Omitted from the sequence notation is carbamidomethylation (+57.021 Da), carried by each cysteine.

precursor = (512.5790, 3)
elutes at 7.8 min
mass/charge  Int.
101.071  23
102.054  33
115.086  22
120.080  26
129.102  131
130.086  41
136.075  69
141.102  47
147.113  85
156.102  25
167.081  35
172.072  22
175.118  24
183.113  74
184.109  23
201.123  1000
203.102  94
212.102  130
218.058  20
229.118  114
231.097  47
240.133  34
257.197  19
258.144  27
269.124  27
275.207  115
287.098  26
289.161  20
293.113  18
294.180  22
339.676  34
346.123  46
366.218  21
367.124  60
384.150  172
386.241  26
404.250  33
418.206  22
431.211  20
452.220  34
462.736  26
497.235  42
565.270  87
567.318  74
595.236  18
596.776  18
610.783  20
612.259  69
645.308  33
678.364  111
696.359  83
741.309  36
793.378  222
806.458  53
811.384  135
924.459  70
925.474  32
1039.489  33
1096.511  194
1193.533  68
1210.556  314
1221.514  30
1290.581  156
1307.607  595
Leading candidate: DLPNGDIDEYEKK
Chance of being right: 99%
Mods: none
Theoretical neutral mass: 1534.7151 Da
Precursor mass error: +0.0 ppm
Explained intensity: 80%
Bonds covered: 11 of 12
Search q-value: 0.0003
Fragment ions:
m/z 147.113: y1
m/z 275.207: y2
m/z 404.250: y3
m/z 567.318: y4
m/z 696.359: y5
m/z 811.384: y6
m/z 924.459: y7
m/z 462.736: y7++
m/z 1039.489: y8
m/z 1096.511: y9
m/z 1210.556: y10
m/z 1307.607: y11
m/z 229.118: b2
m/z 497.235: b5
m/z 612.259: b6
m/z 129.102: y1-H2O
m/z 130.086: y1-NH3
m/z 257.197: y2-H2O
m/z 386.241: y3-H2O
m/z 339.676: y5-H2O++
m/z 793.378: y6-H2O
m/z 1193.533: y10-NH3
m/z 596.776: y10-H2O++
m/z 1290.581: y11-NH3
m/z 645.308: y11-H2O++
m/z 595.236: b6-NH3
m/z 201.123: a2
m/z 172.072: int. NG
m/z 184.109: int. PN-CO
m/z 212.102: int. PN
m/z 240.133: int. EK-H2O
m/z 258.144: int. EK
m/z 269.124: int. PNG
m/z 287.098: int. NGD
m/z 293.113: int. EY
m/z 384.150: int. PNGD
m/z 102.054: imm(E)
m/z 136.075: imm(Y)

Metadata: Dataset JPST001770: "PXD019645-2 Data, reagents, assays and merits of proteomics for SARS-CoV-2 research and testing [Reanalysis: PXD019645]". The protein sample was treated with trypsin for digestion. Mass spectrometer: Orbitrap Fusion Lumos.